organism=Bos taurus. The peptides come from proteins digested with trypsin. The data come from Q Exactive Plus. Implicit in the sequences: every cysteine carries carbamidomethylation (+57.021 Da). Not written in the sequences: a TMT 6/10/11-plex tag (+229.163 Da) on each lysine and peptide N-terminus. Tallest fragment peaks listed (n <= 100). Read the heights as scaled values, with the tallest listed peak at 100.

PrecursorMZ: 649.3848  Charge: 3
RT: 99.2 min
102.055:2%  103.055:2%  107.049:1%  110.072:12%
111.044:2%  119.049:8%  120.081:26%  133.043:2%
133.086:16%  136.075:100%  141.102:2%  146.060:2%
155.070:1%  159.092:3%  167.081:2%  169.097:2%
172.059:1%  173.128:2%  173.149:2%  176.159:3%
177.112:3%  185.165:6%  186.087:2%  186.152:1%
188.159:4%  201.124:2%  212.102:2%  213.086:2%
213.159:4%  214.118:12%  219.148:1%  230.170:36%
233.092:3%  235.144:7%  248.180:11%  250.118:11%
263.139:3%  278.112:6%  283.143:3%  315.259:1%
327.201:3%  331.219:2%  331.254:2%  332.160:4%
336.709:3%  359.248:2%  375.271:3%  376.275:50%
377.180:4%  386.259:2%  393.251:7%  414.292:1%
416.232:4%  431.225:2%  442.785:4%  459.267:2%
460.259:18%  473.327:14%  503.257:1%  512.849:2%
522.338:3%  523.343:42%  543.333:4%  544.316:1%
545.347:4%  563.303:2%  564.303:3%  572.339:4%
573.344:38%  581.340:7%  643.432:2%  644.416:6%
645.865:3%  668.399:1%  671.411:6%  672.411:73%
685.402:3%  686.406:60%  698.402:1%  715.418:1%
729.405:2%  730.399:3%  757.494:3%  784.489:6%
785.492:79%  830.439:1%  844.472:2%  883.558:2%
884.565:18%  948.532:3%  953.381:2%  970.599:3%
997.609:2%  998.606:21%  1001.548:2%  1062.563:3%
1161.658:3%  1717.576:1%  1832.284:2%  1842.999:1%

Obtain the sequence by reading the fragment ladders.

Neutral mass 1945.133 Da (precursor m/z 649.3848, 3+).

y ladder from the C-terminus, baseline water + proton = 19.018:
y1 376.275: +357.257 = K(+229.16)
y2 523.343: +147.068 = F
y3 686.406: +163.063 = Y
y5 948.532: +262.126 = maybe V + Y; order not shown
MH+ minus the last y ion: 997.61 = a gap that this step does not resolve

b ladder as read from the N-terminus, with a proton (1.007) as the base:
b1 331.219: +330.212 = T with the terminal +229.16
b2 460.259: +129.040 = E
b3 573.344: +113.085 = L/I
b4 672.411: +99.067 = V
b5 785.492: +113.081 = L/I
b6 884.565: +99.073 = V
b7 998.606: +114.041 = N

Sequence with mass gaps: TELVLVN(262.126 Da)YFK. L stands for leucine or isoleucine, which have the same mass.

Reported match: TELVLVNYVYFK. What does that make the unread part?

YV accounts for the 262.126 gap (calc. 262.132).
Total: 1945.133 Da calculated, 1945.133 Da from the precursor.

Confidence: almost certain
Peak assignments:
136.08 → immonium Y
785.49 → b5
672.41 → b4
686.41 → y3
376.28 → y1
523.34 → y2
573.34 → b3
230.17 → intact tag
120.08 → immonium F
998.61 → b7
460.26 → b2
884.57 → b6
214.12 → int VN
250.12 → int NY-CO
235.14 → int YV-CO
185.17 → int LV-CO
278.11 → int NY
644.42 → a4
213.16 → int LV
545.35 → a3
377.18 → int VNY
327.20 → int LVN
263.14 → int YV
948.53 → y5
331.22 → b1
102.06 → immonium E
359.25 → y1-NH3
668.40 → y3-H2O